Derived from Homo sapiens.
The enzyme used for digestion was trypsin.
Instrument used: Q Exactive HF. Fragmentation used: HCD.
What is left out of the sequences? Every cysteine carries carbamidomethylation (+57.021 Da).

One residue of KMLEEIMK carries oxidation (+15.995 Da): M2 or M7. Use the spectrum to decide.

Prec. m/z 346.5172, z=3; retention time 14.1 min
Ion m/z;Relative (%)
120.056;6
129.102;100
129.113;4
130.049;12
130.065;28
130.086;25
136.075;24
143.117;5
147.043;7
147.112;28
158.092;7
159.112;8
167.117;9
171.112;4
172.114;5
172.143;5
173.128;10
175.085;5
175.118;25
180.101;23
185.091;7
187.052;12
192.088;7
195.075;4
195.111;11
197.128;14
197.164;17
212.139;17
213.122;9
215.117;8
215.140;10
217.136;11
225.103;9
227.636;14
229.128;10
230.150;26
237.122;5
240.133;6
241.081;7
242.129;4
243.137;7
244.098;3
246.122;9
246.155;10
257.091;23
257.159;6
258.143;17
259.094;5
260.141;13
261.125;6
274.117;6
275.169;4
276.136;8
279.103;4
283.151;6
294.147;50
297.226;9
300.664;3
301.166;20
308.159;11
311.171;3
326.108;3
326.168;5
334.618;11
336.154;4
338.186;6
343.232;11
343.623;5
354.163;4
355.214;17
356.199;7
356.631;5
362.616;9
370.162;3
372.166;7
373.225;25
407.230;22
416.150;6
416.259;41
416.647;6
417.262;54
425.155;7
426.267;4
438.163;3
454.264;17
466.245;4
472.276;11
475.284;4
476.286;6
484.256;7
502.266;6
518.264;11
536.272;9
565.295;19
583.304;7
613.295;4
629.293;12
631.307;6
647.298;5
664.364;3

Looking at y2+ at 294.147, b3+ at 373.225 and y3+ at 407.230, the match is with M7, not with M2. The peptide is KMLEEIM[Oxidation]K, with the modification on M7.

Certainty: high, 99%
Assigned peaks:
ion	m/z
y1-H2O+	129.102
y1-NH3+	130.086
y1+	147.112
y2-CH4SO+	230.150
b2-H2O+	242.129
b2+	260.141
y2-H2O+	276.136
y2+	294.147
y3-CH4SO+	343.232
b3-H2O+	355.214
b3-NH3+	356.199
b3+	373.225
y3+	407.230
y4-CH4SO+	472.276
b4-H2O+	484.256
b4+	502.266
y4-H2O+	518.264
y4+	536.272
b5-H2O+	613.295
b5+	631.307
y5-H2O+	647.298